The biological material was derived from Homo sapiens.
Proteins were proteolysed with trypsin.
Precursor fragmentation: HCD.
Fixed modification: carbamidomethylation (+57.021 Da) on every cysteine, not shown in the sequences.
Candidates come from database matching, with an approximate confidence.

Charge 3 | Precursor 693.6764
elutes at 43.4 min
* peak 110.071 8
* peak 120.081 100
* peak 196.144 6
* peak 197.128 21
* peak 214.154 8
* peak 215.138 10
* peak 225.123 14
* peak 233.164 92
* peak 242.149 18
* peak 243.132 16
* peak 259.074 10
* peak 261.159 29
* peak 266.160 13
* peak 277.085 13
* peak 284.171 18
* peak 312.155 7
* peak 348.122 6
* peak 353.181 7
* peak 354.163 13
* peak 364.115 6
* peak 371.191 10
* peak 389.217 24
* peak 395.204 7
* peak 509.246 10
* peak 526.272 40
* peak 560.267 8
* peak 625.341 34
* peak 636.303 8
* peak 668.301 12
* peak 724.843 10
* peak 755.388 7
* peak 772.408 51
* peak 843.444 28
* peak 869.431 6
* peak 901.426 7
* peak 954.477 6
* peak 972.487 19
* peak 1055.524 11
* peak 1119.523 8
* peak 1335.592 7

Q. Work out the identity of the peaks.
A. immonium H = 110.071, immonium F = 120.081, internal LQ-CO = 214.154, internal LE-CO = 215.138, internal LE-H2O = 225.123, a2 = 233.164, internal LQ = 242.149, internal LE = 243.132, internal EM[Oxidation]-H2O = 259.074, b2 = 261.159, y2-H2O = 266.160, internal EM[Oxidation] = 277.085, y2 = 284.171, internal M[Oxidation]EA = 348.122, internal QLE-H2O = 353.181, internal SEM[Oxidation] = 364.115, internal QLE = 371.191, b3 = 389.217, y3-NH3 = 395.204, y4-NH3 = 509.246, y4 = 526.272, y9^2 = 560.267, y5 = 625.341, y11-CH4SO^2 = 636.303, y11^2 = 668.301, y12^2 = 724.843, y6-NH3 = 755.388, y6 = 772.408, y7 = 843.444, y15-NH3^2 = 901.426, y8-H2O = 954.477, y8 = 972.487, y9-CH4SO = 1055.524, y9 = 1119.523, y11 = 1335.592

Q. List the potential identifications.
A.
  FLQLELSEM[Oxidation]EAFVNQHK	0.99

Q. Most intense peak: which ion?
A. m/z: 120.081 | Ion: immonium F | Description: the immonium ion of phenylalanine

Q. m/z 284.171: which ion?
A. m/z 284.171 is labelled y2, which refers to the last 2 residues (HK), charge 1+.

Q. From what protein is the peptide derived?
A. BBSome complex member BBS1 (BBS1, Q8NFJ9), residues 174 to 190.

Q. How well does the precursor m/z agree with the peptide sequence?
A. Using the theoretical m/z of 693.6787, one obtains an error of -3.3 ppm.